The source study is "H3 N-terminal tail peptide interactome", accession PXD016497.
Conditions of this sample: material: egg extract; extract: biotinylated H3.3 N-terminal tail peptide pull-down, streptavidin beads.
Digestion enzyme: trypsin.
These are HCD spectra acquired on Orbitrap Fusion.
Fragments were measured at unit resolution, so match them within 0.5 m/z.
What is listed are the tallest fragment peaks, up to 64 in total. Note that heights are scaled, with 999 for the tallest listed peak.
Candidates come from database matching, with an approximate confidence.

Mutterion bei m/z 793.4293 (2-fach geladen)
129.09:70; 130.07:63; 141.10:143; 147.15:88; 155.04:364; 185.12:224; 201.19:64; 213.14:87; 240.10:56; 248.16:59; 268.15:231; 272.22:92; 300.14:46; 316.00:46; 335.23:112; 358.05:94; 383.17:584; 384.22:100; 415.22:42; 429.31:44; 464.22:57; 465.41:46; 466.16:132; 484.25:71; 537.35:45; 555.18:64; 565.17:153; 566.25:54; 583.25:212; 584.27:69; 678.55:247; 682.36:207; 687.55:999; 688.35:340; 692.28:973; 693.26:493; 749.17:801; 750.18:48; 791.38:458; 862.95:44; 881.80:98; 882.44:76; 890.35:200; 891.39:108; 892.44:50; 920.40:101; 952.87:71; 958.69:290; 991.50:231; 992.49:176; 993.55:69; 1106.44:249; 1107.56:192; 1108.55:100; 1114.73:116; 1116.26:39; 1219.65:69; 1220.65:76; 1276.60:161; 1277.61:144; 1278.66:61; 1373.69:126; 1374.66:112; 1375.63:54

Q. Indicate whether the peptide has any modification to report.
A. Modifications to report: none.

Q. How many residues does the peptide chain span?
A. 15 residues in total.

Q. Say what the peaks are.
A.
m/z 687.55: y13^2+
m/z 692.28: y6
m/z 693.26: y6 isotope
m/z 791.38: y7
m/z 1106.44: y10
m/z 991.50: y9 or b10
m/z 185.12: a2
m/z 890.35: y8
m/z 1107.56: y10 isotope
m/z 1276.60: y12
m/z 1277.61: y12 isotope
m/z 1373.69: y13
m/z 335.23: y3
m/z 1374.66: y13 isotope
m/z 891.39: y8 isotope
m/z 147.15: y1
m/z 213.14: b2
m/z 129.09: y1-18
m/z 1219.65: y11
m/z 248.16: y2
m/z 464.22: y4

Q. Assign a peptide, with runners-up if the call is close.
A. LVPGLDTVVPMESTK
How sure: 0.99
Not ruled out: n/a

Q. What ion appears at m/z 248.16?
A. m/z 248.16, ion y2, the last 2 residues (TK), charge 1+.